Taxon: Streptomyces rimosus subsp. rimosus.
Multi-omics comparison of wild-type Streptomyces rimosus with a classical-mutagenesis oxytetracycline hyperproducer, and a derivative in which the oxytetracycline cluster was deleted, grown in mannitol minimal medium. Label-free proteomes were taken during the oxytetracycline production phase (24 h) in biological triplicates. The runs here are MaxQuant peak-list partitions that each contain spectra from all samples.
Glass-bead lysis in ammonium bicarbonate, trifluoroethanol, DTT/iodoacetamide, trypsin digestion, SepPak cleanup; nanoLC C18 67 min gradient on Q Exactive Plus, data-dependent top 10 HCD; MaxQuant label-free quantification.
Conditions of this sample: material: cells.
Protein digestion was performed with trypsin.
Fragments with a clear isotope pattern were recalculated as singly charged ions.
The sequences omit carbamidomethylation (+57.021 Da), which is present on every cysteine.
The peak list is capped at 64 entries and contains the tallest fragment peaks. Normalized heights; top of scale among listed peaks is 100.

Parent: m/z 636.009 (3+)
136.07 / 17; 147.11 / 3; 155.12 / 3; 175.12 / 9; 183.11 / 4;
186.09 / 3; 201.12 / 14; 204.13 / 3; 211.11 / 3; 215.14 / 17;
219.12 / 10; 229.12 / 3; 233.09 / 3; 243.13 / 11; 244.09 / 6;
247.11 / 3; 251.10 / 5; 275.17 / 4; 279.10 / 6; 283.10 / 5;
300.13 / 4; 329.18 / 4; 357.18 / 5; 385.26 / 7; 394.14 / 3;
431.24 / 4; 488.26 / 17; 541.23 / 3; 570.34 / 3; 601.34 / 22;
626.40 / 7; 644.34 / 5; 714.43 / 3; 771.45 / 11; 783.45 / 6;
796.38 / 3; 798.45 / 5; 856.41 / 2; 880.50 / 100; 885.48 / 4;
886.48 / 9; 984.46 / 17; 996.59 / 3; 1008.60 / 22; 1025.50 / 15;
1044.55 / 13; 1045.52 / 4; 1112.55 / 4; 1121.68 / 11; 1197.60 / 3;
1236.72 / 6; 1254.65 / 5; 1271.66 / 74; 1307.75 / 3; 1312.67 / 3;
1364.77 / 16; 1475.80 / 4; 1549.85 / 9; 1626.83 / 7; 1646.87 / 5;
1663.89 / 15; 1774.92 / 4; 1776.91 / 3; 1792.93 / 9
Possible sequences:
- IENGQGADIKPGNNLPLR: almost certain, 99%
Modified residues: none
Formula: C81H136N26O27
Calculated mass: 1905.0068 Da
Cleavages seen: 12 of 17
Protein match: Large ribosomal subunit protein uL2 (rplB, A0ABY3Z3Q2)
Residues: 117-134
Protein's organism: Streptomyces rimosus
Precursor neutral mass: 1905.005 Da
Order not fixed by the main ion series: G4-Q5, G12-L15, P16-L17
Matched peaks:
175.12: y1
385.26: y3
783.45: y7
880.50: y8
1008.60: y9
1121.68: y10
1236.72: y11
1307.75: y12
1364.77: y13
1549.85: y15
1663.89: y16
1792.93: y17
243.13: b2
357.18: b3
1475.80: y14-17
1646.87: y16-17
1774.92: y17-18
215.14: a2
329.18: a3
186.09: GQ internal
201.12: DI-28 internal
229.12: DI internal
244.09: EN internal
300.13: NGQ internal